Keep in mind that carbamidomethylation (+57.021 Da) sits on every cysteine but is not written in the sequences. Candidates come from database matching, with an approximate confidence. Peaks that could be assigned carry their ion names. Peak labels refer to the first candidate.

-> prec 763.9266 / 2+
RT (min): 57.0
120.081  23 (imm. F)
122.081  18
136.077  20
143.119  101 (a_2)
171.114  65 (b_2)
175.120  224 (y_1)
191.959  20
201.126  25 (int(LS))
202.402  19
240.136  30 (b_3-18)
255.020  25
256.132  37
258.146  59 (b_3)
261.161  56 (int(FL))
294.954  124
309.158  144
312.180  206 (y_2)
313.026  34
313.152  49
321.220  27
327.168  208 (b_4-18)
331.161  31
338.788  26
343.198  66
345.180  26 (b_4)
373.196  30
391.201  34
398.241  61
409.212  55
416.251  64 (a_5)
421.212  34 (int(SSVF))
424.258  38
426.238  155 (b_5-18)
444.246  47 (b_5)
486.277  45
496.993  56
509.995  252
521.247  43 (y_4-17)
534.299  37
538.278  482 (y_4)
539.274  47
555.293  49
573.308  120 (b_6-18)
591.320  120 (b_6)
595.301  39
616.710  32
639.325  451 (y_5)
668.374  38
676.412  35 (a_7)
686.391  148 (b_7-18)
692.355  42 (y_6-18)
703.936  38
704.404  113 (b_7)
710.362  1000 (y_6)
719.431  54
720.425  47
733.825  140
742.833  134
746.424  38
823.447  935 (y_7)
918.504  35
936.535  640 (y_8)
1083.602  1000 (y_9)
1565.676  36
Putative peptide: GLSSVFLIATPEHR
Assignment confidence: high
Modifications: none; Elemental formula: C69H111N19O20; Theoretical neutral mass: 1525.8253 Da; Mass error: +8.8 ppm; Matched intensity: 77%; Protein match: Organic cation/carnitine transporter 2 (SLC22A5, O76082); Organism: Homo sapiens; Precursor neutral mass: 1525.839 Da; Residues the ladder does not order: G1-L2, P11-E12

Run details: Sample species: Homo sapiens. The peptide ions were fragmented by HCD.